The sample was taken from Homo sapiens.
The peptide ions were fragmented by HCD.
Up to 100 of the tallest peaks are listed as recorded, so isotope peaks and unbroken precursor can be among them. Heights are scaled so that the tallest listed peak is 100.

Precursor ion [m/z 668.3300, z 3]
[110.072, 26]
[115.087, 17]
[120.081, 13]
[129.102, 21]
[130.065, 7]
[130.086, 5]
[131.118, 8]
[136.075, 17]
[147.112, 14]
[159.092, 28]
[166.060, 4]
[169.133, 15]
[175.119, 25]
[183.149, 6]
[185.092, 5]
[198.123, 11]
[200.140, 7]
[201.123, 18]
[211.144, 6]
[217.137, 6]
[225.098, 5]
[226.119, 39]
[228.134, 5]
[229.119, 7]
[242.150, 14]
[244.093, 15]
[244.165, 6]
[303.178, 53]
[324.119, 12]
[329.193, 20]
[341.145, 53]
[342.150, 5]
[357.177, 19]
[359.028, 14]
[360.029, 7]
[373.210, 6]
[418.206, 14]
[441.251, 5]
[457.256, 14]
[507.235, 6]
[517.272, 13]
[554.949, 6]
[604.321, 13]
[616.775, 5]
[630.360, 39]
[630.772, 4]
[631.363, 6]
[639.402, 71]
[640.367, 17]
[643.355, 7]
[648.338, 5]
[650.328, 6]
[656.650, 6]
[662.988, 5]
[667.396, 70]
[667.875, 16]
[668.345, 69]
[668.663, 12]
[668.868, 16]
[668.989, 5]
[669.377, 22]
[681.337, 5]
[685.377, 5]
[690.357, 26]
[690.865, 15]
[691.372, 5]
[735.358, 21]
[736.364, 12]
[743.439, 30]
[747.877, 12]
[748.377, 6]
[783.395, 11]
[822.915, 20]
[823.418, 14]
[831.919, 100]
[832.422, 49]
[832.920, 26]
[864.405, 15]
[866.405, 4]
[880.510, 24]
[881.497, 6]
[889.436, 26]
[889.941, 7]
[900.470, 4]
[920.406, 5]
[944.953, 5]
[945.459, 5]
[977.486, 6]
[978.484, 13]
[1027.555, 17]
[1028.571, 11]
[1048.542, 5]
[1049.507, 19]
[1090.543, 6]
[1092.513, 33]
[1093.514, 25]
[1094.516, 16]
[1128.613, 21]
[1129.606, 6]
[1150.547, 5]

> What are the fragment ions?
175.119 y1, 303.178 y3, 418.206 y4, 517.272 y5, 630.360 y6, 743.439 y7, 880.510 y8, 1027.555 y9, 1128.613 y10, 690.357 y13(2+), 747.877 y14(2+), 783.395 y15(2+), 831.919 y16(2+), 554.949 y16(3+), 889.436 y17(2+), 226.119 b2, 341.145 b3, 630.772 b12(2+), 822.915 y16-H2O(2+), 944.953 y18-NH3(2+), 324.119 b3-NH3, 198.123 a2, 244.093 int(QD), 110.072 imm H, 120.081 imm F, 342.150 b3 iso1, 631.363 y6 iso1, 690.865 y13(2+) iso1, 691.372 y13(2+) iso2, 748.377 y14(2+) iso1, 823.418 y16-H2O(2+) iso1, 832.422 y16(2+) iso1, 832.920 y16(2+) iso2, 889.941 y17(2+) iso1, 945.459 y18-NH3(2+) iso1, 1129.606 y10 iso1

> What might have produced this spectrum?
PQDPADGGHTFHILVDAGR (0.99)